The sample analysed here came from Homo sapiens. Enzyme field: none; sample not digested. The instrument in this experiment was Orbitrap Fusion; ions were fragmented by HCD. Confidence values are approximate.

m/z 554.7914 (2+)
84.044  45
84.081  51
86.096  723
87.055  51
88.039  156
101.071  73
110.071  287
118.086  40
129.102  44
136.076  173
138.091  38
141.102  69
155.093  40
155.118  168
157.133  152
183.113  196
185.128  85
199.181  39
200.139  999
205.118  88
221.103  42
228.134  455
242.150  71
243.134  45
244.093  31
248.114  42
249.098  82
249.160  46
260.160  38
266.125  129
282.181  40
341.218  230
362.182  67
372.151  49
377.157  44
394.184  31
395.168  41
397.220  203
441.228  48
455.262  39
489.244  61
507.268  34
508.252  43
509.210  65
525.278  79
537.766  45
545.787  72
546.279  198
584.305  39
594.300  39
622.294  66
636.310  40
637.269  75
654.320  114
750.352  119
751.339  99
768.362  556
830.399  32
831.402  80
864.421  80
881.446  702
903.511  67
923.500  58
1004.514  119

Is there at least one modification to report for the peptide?
Negative.

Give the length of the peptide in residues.
Length: 9 residues.

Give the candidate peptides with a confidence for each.
NLLNEQHQI - 99%

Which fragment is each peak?
a2: 200.139
immonium L/I: 86.096
y7: 881.446
y6: 768.362
b2: 228.134
immonium H: 110.071
b3: 341.218
y3: 397.220
precursor-NH3++: 546.279
int(QH): 266.125
y6-H2O: 750.352
y5: 654.320
y6-NH3: 751.339
y7-NH3: 864.421
y4: 525.278
immonium Q: 101.071
precursor-H2O++: 545.787
y2-H2O: 242.150
int(NEQH): 509.210
b8++: 489.244
a1: 87.055
int(NEQ): 372.151
y7++: 441.228
immonium E-H2O: 84.044
y2-NH3: 243.134
int(EQH-H2O): 377.157
y4-NH3: 508.252
int(EQH): 395.168
y5-H2O: 636.310
b5: 584.305
b4: 455.262
y2: 260.160
y4-H2O: 507.268
int(NE): 244.093
int(QHQ): 394.184

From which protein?
YY1-associated protein 1 (YY1AP1, Q9H869), residues 115 to 123.